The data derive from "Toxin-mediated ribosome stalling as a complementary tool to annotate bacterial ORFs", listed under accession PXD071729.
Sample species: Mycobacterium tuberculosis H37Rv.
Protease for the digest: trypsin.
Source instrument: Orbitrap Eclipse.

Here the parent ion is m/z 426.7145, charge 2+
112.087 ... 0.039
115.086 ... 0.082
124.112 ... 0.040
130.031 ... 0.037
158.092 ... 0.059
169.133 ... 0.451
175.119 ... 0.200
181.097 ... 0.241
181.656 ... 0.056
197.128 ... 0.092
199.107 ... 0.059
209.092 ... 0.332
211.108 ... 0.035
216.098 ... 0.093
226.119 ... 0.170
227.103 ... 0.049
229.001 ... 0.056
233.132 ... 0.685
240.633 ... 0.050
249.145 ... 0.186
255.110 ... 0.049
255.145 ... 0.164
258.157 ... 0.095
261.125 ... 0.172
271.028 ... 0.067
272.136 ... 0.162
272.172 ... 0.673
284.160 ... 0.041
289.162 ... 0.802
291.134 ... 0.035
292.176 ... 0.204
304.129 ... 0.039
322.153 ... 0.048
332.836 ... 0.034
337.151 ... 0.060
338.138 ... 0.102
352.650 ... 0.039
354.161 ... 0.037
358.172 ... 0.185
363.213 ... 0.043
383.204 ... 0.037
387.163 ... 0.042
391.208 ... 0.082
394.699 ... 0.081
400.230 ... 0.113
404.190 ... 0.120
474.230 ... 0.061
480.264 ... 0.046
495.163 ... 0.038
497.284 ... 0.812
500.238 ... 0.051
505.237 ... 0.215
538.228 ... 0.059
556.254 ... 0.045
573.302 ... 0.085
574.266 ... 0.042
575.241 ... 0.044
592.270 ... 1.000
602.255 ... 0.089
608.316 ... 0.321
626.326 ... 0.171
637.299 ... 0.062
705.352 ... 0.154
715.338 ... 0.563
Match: EPEPQPR
Estimated probability: 99%
Not ruled out: nothing close
Theoretical neutral mass: 851.4137 Da | Intensity explained: 32% | Cleavages seen: 5 of 6 | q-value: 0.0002 | Protein: Possible carboxylase (Rv1722, P71980) | Location: 7-13 | Organism: Mycobacterium tuberculosis
Annotation: 112.09 R-NH3 immonium; 158.09 y1-NH3; 175.12 y1; 199.11 a2; 209.09 b2-H2O; 227.10 b2; 240.63 y4-NH3²⁺; 249.15 y4²⁺; 255.15 y2-NH3; 272.17 y2; 338.14 b3-H2O; 383.20 y3-NH3; 400.23 y3; 497.28 y4; 608.32 y5-H2O; 626.33 y5
Probably co-isolated: M(+15.99)LSTDNR, charge 2, m/z 426.70; its peaks: 261.13 b2; 289.16 y2; 404.19 y3; 505.24 y4; 592.27 y5; 705.35 y6